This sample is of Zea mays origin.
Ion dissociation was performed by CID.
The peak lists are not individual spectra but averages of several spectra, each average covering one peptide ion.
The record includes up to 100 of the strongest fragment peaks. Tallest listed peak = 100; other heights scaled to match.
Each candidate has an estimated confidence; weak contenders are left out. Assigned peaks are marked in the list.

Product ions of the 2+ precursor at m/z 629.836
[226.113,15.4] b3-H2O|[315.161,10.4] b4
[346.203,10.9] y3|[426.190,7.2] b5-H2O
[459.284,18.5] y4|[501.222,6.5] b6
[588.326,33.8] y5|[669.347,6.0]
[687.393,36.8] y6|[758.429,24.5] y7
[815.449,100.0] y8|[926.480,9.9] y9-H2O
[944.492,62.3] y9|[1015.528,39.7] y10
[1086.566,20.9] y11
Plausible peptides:
#1 ATAAEGAVELQAK | 99%
Molecular formula: C53H91N15O20; Calculated mass: 1257.6565 Da; Intensity explained: 99%